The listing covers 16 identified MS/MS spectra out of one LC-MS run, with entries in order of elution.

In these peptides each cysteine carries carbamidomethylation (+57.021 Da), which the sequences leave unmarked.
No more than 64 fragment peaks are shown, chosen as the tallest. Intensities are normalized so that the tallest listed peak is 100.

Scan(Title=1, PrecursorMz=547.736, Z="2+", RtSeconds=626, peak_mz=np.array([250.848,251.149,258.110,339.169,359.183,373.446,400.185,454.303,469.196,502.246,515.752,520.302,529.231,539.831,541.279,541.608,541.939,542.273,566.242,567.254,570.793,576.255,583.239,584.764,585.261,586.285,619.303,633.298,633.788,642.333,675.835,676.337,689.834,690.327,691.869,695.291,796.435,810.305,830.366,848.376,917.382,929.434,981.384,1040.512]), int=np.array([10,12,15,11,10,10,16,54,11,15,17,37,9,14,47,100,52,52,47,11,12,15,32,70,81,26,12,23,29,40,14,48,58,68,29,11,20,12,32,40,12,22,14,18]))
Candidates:
1. LGNDEPM[Oxidation]M[Oxidation]R - strong
Peak assignments:
400.185,b(4)
469.196,y(3)
502.246,y(4)-CH4SO
529.231,b(5)
566.242,y(4)
695.291,y(5)
810.305,y(6)
917.382,y(8)-CH4SO
981.384,y(8)

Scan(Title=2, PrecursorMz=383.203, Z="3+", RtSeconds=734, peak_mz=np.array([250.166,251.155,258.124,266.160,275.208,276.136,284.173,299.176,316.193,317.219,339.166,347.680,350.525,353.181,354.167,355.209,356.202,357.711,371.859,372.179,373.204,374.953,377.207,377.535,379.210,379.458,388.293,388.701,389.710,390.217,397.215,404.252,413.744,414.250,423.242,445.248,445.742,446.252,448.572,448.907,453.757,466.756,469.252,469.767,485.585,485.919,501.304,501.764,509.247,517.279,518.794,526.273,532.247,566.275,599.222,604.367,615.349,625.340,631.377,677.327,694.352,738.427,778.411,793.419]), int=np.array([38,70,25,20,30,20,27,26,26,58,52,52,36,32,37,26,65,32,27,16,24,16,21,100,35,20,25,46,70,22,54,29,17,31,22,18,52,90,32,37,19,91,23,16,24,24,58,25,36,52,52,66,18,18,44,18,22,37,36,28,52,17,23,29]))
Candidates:
1. AWM[Oxidation]KNPSLGK - strong
Peak assignments:
251.155,y(5)^2
258.124,b(2)
317.219,y(3)
404.252,y(4)
413.744,y(8)-CH4SO^2
445.742,y(8)^2
501.304,y(5)
615.349,y(6)
Likely interfering peptide: KGEIEHVIVGNAHK (4+), giving y(2) 284.173, y(3) 355.209, y(4) 469.252, y(5) 526.273, y(6) 625.340, b(6) 694.352, y(7) 738.427, b(7) 793.419

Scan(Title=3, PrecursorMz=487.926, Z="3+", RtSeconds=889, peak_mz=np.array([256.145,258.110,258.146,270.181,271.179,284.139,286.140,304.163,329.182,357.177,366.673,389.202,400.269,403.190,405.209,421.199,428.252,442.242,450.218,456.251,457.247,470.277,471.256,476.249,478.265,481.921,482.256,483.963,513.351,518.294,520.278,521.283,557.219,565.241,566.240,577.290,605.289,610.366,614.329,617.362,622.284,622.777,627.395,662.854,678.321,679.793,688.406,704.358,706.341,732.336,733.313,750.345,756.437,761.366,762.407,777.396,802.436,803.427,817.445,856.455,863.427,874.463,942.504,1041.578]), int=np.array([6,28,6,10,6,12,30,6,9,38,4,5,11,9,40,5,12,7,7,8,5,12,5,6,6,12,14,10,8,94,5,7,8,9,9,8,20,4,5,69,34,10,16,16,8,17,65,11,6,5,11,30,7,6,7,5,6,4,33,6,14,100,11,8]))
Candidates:
1. HPWVGEENIRPK - strong
Peak assignments:
400.269,y(3)
403.190,b(3)-H2O
421.199,b(3)
442.242,y(11)^3
481.921,prec-H2O^3
482.256,prec-NH3^3
513.351,y(4)
521.283,y(9)^2
577.290,b(5)
610.366,y(5)-NH3
614.329,y(10)^2
627.395,y(5)
662.854,y(11)^2
706.341,b(6)
756.437,y(6)
942.504,y(8)
1041.578,y(9)
Likely interfering peptide: VGEAVITER (2+), giving b(3) 286.140, y(2) 304.163, b(4) 357.177, y(3) 405.209, y(4) 518.294, y(5) 617.362, y(6) 688.406, y(7) 817.445, y(8) 874.463

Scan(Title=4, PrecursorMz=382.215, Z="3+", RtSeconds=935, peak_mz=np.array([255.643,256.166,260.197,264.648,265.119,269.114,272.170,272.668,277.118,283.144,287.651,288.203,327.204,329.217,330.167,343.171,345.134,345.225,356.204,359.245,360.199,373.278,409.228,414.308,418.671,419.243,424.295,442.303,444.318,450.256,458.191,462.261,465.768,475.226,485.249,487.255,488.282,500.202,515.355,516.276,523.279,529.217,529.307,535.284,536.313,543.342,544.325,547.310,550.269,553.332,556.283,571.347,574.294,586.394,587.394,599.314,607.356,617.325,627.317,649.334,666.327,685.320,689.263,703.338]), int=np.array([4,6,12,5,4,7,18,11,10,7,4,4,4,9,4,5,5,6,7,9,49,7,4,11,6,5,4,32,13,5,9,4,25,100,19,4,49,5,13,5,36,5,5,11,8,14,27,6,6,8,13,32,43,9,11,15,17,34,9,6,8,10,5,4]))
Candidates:
1. KLSIEVDNAR - very strong
Peak assignments:
287.651,y(5)^2
329.217,b(3)
330.167,internal SIE
343.171,y(3)-NH3
360.199,y(3)
414.308,a(4)
424.295,b(4)-H2O
442.303,b(4)
458.191,internal EVDN
475.226,y(4)
553.332,b(5)-H2O
556.283,y(5)-H2O
571.347,b(5)
574.294,y(5)
703.338,y(6)
Likely interfering peptide: ARQEAAAALLK (3+), giving y(2) 260.197, b(3) 356.204, y(4) 444.318, b(4) 485.249, y(5) 515.355, y(6) 586.394, b(6) 627.317

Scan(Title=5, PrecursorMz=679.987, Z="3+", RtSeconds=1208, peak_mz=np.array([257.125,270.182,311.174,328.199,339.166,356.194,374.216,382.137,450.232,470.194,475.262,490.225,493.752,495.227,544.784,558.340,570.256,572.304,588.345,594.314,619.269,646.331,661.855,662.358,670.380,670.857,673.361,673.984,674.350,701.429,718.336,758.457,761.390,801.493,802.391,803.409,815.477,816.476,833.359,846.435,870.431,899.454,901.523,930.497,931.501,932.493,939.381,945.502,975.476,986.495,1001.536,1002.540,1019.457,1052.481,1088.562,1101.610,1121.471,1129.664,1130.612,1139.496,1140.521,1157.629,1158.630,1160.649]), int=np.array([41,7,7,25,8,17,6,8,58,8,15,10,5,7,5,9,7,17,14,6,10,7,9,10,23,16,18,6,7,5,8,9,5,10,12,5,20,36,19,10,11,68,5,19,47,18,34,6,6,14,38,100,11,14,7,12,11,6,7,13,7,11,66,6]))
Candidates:
1. DEHLGQSGDLSPEDAQALR - strong
Peak assignments:
382.137,b(3)
450.232,y(8)^2
470.194,b(9)^2
493.752,y(9)^2
495.227,b(4)
558.340,y(5)
570.256,b(11)^2
673.361,y(6)
673.984,prec-H2O^3
802.391,y(7)
899.454,y(8)
939.381,b(9)
986.495,y(9)
1052.481,b(10)
1121.471,b(11)-H2O
1139.496,b(11)

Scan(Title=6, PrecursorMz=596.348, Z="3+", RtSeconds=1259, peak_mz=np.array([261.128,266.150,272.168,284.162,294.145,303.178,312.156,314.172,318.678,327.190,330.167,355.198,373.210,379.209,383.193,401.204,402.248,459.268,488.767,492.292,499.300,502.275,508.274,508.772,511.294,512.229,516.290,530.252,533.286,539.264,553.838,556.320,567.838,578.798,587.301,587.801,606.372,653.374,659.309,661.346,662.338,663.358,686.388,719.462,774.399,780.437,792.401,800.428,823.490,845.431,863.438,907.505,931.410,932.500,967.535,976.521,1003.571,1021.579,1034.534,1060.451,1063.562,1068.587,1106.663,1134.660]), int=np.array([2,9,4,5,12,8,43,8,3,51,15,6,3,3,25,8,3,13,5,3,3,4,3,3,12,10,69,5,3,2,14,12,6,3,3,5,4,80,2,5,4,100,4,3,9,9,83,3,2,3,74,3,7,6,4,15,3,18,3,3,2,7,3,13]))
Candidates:
1. VKGLAHITGSGIPGNLPR - very strong
Peak assignments:
272.168,y(2)
318.678,y(6)-NH3^2
327.190,y(6)^2
355.198,internal SGIP
379.209,internal GLAH
402.248,b(8)-NH3^2
499.300,y(4)
511.294,b(11)^2
556.320,y(5)
567.838,b(12)^2
606.372,b(6)
653.374,y(6)
686.388,y(14)-H2O^2
719.462,b(7)
780.437,y(16)^2
823.490,y(8)
967.535,y(10)
1003.571,b(11)-H2O
1021.579,b(11)
1068.587,y(11)
1106.663,a(12)
1134.660,b(12)
Likely interfering peptide: ESLAEFGGVQR (2+), giving y(2) 303.178, b(3) 330.167, b(4) 401.204, y(4) 459.268, y(5) 516.290, y(6) 663.358, y(7) 792.401, y(8) 863.438, y(9) 976.521, y(10) 1063.562

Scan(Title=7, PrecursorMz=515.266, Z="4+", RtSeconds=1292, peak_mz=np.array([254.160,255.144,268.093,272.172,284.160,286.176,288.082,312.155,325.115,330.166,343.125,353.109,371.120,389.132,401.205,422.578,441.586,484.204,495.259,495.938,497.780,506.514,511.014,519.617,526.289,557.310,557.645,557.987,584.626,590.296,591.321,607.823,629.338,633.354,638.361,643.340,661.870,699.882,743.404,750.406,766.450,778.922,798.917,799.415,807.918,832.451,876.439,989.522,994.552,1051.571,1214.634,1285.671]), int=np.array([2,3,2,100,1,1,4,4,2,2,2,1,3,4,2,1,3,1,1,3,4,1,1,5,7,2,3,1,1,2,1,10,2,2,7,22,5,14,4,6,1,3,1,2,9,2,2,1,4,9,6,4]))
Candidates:
1. GDDTLAYGPMKPVGLRDPR - strong
Peak assignments:
254.160,y(2)-H2O
255.144,y(2)-NH3
272.172,y(2)
286.176,internal TLA
288.082,b(3)
312.155,internal DTL-H2O
330.166,internal DTL
371.120,b(4)-H2O
389.132,b(4)
401.205,internal DTLA
422.578,y(11)^3
441.586,y(12)^3
484.204,b(5)-H2O
495.938,y(13)^3
511.014,prec-NH3^4
519.617,y(14)^3
557.310,y(15)^3
557.645,y(15)^3 isotope
629.338,y(17)^3
633.354,y(11)^2
638.361,internal PVGLRD
661.870,y(12)^2
743.404,y(13)^2
778.922,y(14)^2

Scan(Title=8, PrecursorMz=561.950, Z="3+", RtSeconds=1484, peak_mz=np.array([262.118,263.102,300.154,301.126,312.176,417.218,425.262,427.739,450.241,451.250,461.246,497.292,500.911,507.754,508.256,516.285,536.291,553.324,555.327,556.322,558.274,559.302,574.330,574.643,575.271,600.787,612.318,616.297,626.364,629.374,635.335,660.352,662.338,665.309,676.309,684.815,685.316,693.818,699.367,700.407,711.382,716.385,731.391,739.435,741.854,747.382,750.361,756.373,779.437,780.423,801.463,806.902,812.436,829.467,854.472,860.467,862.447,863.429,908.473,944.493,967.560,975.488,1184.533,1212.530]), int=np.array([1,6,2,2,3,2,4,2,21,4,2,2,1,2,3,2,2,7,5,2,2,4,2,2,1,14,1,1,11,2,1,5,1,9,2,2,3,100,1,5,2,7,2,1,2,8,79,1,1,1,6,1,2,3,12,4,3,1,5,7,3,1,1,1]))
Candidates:
1. ALIGEGEDYREYLR - very strong
Peak assignments:
300.154,internal IGE
450.241,y(6)^2
507.754,y(7)^2
508.256,y(7)^2 isotope
600.787,y(9)^2
665.309,y(10)^2
684.815,y(11)-H2O^2
685.316,y(11)-H2O^2 isotope
693.818,y(11)^2
741.854,y(12)-NH3^2
750.361,y(12)^2
806.902,y(13)^2
Likely interfering peptide: RLGVEAIDLYQIHR (3+), giving y(2) 312.176, y(3) 425.262, y(4) 553.324, b(5) 555.327, b(6) 626.364, y(5) 716.385, y(6) 829.467, b(8) 854.472, y(7) 944.493, b(9) 967.560

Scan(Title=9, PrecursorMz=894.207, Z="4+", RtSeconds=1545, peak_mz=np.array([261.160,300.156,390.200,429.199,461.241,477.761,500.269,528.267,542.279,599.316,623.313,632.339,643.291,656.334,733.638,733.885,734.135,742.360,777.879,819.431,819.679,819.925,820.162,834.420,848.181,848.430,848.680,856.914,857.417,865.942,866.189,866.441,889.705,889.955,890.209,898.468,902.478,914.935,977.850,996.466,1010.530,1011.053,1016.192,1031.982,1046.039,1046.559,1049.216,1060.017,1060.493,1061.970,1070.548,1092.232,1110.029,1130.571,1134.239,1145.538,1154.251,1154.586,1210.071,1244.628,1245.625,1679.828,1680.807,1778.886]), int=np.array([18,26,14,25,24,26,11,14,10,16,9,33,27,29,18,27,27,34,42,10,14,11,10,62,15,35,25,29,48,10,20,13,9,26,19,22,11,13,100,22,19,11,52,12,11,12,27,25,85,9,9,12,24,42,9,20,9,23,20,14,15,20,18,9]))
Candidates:
1. LADEVDPETRPVLEDVKLAGDVEETRPGAPAER - strong
Peak assignments:
300.156,b(3)
429.199,b(4)
477.761,y(9)^2
500.269,a(5)
528.267,b(5)
542.279,y(10)^2
599.316,y(17)^3
632.339,y(18)^3
643.291,b(6)
656.334,y(12)^2
742.360,y(14)^2
777.879,y(15)^2
834.420,y(16)^2
848.181,y(31)^4
848.430,y(31)^4 isotope
848.680,y(31)^4 2nd isotope
865.942,y(32)^4
866.189,y(32)^4 isotope
866.441,y(32)^4 2nd isotope
889.705,prec-H2O^4
889.955,b(16)^2
898.468,y(17)^2
902.478,y(25)^3
977.850,y(27)^3
1010.530,b(18)^2
1016.192,y(28)^3
1046.039,b(19)^2
1049.216,y(29)^3
1092.232,y(30)^3
1130.571,y(31)^3
1154.251,y(32)^3
1154.586,y(32)^3 isotope
1679.828,b(15)
1778.886,b(16)

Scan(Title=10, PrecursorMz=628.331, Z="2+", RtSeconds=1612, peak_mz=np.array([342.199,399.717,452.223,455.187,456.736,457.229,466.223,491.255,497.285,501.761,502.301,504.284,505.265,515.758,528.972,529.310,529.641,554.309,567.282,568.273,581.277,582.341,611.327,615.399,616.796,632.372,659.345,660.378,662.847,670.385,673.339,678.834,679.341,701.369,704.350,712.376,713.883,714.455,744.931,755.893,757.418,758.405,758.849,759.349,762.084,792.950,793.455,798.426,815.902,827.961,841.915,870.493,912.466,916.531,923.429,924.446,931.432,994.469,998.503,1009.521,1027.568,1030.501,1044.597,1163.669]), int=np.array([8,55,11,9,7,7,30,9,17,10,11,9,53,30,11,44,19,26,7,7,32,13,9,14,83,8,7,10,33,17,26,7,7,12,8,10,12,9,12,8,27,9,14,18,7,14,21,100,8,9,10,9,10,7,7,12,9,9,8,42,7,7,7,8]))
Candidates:
1. FVPNPFGPPGAR - very strong
Peak assignments:
399.717,y(8)^2
456.736,y(9)^2
497.285,y(5)
505.265,y(10)^2
554.309,y(6)
701.369,y(7)
798.426,y(8)
912.466,y(9)
1009.521,y(10)
Likely interfering peptide: ATQDIHGAHVMALLGDSVTTDHISPAGNIAK (5+), giving y(5) 502.301, y(7) 670.385, y(8) 757.418, b(9) 931.432, b(10) 1030.501

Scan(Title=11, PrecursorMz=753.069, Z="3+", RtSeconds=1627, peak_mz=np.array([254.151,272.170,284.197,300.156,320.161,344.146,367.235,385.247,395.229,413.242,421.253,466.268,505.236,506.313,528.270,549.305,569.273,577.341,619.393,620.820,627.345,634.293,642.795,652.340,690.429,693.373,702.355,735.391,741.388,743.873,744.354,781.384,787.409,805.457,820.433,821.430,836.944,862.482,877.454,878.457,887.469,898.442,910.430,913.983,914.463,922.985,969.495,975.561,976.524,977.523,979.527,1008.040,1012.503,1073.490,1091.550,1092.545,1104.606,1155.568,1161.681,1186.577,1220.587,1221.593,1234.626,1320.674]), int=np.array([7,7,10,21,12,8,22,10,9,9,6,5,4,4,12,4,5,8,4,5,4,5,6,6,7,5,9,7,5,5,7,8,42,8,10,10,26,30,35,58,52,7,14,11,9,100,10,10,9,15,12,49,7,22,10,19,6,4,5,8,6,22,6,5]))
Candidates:
1. ELGIATVAVYSEADRSALHVR - strong
Peak assignments:
284.197,internal LGI
300.156,b(3)
385.247,a(4)
395.229,b(4)-H2O
413.242,b(4)
421.253,internal ALHV
466.268,b(5)-H2O
620.820,y(11)^2
702.355,y(12)^2
787.409,y(14)^2
836.944,y(15)^2
878.457,y(16)-H2O^2
887.469,y(16)^2
913.983,y(17)-H2O^2
922.985,y(17)^2
979.527,y(18)^2
1008.040,y(19)^2
Likely interfering peptide: VGYLYEEGSVFSR (2+), giving b(3) 320.161, y(6) 652.340, y(7) 781.384, y(8) 910.430, y(9) 1073.490, y(10) 1186.577

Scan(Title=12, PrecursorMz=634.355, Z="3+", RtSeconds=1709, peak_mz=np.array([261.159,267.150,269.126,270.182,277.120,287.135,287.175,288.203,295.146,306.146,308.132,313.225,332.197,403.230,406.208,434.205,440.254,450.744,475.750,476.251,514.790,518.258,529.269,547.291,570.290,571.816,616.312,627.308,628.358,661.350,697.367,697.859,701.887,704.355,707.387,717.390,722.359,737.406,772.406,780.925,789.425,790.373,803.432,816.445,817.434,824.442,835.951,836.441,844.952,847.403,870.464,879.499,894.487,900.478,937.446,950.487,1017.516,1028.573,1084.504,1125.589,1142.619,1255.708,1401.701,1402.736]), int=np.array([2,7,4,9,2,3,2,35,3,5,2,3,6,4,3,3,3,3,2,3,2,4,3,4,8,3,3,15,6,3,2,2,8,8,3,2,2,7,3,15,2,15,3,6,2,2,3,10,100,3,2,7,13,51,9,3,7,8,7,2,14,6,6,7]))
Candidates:
1. LVGASAFLNKPVSVDDLR - very strong
Peak assignments:
261.159,internal FL
270.182,b(3)
287.135,internal GASA
288.203,y(2)
306.146,internal SAF
332.197,internal AFL
403.230,y(3)
450.744,y(8)^2
514.790,y(9)^2
518.258,y(4)
571.816,y(10)^2
628.358,y(11)^2
701.887,y(12)^2
704.355,y(6)
737.406,y(13)^2
772.406,y(14)-NH3^2
780.925,y(14)^2
803.432,y(7)
816.445,y(15)^2
835.951,y(16)-H2O^2
836.441,y(16)-NH3^2
844.952,y(16)^2
894.487,y(17)^2
900.478,y(8)
1028.573,y(9)
1125.589,y(10)-NH3
1142.619,y(10)
1255.708,y(11)

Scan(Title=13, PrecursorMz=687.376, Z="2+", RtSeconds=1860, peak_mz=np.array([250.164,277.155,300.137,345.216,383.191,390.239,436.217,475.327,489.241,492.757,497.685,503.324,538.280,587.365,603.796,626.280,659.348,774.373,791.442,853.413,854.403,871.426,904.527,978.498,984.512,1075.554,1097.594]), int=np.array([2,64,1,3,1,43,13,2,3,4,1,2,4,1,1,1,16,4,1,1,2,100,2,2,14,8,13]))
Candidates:
1. IYLLPDGLGADAR - very strong
Peak assignments:
277.155,b(2)
383.191,internal LPDG
390.239,b(3)
436.217,y(9)^2
475.327,a(4)
489.241,y(5)
492.757,y(10)^2
503.324,b(4)
659.348,y(7)
774.373,y(8)
853.413,y(9)-H2O
854.403,y(9)-NH3
871.426,y(9)
984.512,y(10)
1097.594,y(11)

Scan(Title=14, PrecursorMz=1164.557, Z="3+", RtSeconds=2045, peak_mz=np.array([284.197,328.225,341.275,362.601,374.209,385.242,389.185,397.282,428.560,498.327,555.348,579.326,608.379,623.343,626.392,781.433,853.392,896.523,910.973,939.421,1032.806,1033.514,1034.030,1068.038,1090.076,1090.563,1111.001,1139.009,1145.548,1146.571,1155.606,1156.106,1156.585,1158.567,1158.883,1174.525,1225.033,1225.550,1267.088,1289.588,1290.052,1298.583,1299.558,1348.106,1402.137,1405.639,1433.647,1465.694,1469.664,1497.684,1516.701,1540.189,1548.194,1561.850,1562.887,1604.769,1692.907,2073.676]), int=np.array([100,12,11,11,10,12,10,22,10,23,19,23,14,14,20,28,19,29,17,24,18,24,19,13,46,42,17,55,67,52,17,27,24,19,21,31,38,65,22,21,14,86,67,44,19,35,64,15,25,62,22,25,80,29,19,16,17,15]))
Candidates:
1. AVLLTGAGNVFTAGNDIGDFM[Oxidation]EHPPAGEDSAVFR - strong
Peak assignments:
284.197,b(3)
328.225,internal LLT
397.282,b(4)
498.327,b(5)
555.348,b(6)
579.326,y(5)
608.379,b(7)-H2O
626.392,b(7)
853.392,y(15)^2
896.523,b(10)
939.421,y(17)^2
1139.009,y(21)^2
1145.548,y(11)
1158.567,prec-H2O^3
1158.883,prec-NH3^3
1174.525,y(22)^2
1225.033,y(23)^2
1289.588,y(24)-H2O^2
1290.052,y(24)-NH3^2
1298.583,y(24)^2
1348.106,y(25)^2
1433.647,y(27)^2
1497.684,y(29)^2
1548.194,y(30)^2

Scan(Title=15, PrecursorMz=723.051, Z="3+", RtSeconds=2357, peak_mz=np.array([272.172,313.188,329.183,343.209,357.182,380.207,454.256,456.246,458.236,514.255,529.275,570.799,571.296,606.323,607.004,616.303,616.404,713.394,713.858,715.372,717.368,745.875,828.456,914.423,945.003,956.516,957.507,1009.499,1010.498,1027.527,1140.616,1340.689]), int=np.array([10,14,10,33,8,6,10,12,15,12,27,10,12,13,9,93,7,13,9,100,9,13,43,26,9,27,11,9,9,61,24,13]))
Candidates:
1. GEGLVDGSQALLAQLVSADAPR - very strong
Peak assignments:
272.172,y(2)
313.188,internal QAL
329.183,a(4)
343.209,y(3)
357.182,b(4)
456.246,b(5)
458.236,y(4)
529.275,y(5)
616.303,y(6)
715.372,y(7)
717.368,prec-NH3^3
828.456,y(8)
914.423,b(10)
956.516,y(9)
1009.499,b(11)-H2O
1010.498,b(11)-H2O isotope

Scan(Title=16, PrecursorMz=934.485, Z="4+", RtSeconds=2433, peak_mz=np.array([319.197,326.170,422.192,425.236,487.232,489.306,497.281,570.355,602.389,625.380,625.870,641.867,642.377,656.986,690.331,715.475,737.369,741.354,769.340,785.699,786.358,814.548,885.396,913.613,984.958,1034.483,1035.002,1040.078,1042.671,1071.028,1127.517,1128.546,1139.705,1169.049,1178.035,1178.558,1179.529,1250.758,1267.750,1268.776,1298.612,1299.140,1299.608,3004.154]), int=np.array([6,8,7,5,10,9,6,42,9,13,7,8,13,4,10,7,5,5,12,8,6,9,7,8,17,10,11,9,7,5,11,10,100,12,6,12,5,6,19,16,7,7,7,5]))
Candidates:
1. LTSSGYQCASAEKESGLAQVADTLQPEVVLLAVTAK - strong
Peak assignments:
319.197,y(3)
326.170,internal PEV
425.236,internal PEVV
489.306,y(5)
570.355,y(11)^2
602.389,y(6)
625.380,y(12)-H2O^2
625.870,y(12)-NH3^2
715.475,y(7)
814.548,y(8)
885.396,b(17)^2
913.613,y(9)
984.958,b(19)^2
1034.483,b(20)^2
1042.671,y(10)
1127.517,b(22)^2
1139.705,y(11)
1169.049,b(23)-H2O^2
1178.035,b(23)^2
1250.758,y(12)-NH3
1267.750,y(12)
1298.612,b(25)^2

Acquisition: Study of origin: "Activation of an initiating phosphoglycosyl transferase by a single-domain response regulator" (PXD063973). Taxonomy: Myxococcus xanthus DK 1622. Sample details: strain: DK1622 background; material: cells. Digestion enzyme: trypsin. Setup: Orbitrap Exploris 480, HCD.